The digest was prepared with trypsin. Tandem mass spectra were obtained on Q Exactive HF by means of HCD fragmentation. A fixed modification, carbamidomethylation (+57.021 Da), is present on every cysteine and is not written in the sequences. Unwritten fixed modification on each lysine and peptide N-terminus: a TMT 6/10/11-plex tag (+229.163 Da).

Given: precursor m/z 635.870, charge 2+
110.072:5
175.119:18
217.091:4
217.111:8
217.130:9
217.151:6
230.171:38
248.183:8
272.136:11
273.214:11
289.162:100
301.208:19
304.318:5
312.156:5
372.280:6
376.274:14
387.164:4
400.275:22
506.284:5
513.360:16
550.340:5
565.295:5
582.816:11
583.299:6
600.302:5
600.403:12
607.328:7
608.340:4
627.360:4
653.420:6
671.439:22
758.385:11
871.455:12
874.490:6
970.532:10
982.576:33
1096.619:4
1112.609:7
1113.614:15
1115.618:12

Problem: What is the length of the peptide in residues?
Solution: Residues: 10.

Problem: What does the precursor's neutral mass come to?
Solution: 1269.725 Da, calculated as (m/z − 1.00728) × 2.

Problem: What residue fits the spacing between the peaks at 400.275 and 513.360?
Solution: Difference 113.085, in line with leucine or isoleucine (L/I) (residue mass 113.084).

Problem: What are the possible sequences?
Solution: AVISAPVDNR
ID confidence: 0.99

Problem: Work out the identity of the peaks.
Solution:
mz,ion
175.119,y1
230.171,intact tag
272.136,y2-17
273.214,a1
289.162,y2
301.208,b1
312.156,internal PVD
372.280,a2
387.164,y3-17
400.275,b2
513.360,b3
627.360,precursor-17^2
653.420,b5-18
758.385,y7
871.455,y8
970.532,y9
982.576,b8
1096.619,b9

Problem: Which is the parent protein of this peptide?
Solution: Secretogranin-1 (Chgb, O35314), residues 17 to 26.

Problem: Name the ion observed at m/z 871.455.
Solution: m/z 871.455 is labelled y8, which refers to the last 8 residues (ISAPVDNR), charge 1+.

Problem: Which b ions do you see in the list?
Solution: b1, b2, b3, b8 and b9.

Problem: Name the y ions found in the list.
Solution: y1, y2, y7, y8 and y9.